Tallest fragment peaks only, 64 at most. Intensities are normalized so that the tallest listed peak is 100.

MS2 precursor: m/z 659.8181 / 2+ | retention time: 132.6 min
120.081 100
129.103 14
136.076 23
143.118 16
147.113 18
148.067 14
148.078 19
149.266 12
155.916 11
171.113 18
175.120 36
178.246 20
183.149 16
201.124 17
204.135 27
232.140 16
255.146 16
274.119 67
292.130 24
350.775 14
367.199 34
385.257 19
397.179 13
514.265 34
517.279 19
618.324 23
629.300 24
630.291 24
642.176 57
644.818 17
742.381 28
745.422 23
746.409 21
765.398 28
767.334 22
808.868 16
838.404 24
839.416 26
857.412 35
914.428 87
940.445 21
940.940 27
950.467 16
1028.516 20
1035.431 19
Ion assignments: {"y1": 147.113, "y2": 204.135, "y3": 367.199, "y4": 514.265, "y5": 629.300, "y6": 742.381, "y7": 857.412, "y8": 914.428, "b3": 292.130, "y1-H2O": 129.103, "b3-H2O": 274.119, "int LG-CO": 143.118, "int LG": 171.113, "immonium F": 120.081, "immonium Y": 136.076}
First choice: GSFLGDLN[+0.9840]FYGK
Posterior probability: 0.99
Also possible: none close
Calculated monoisotopic mass: 1317.6241 Da
Mass error: -1.9 ppm
Intensity explained: 47%
Order taken from the database: G1-F3

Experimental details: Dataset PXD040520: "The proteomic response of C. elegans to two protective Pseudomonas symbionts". The sample under study is from Caenorhabditis elegans. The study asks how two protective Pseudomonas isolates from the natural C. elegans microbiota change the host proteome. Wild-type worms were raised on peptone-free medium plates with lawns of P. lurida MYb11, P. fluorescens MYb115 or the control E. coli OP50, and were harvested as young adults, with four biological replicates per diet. Experimental condition: material: whole body; genotype: wild type; treatment: Escherichia coli OP50 (control); time: 12 h post L4 (young adult); medium: peptone-free medium plates. Digestion was done with trypsin. Spectra were recorded on Orbitrap Fusion Lumos using HCD fragmentation.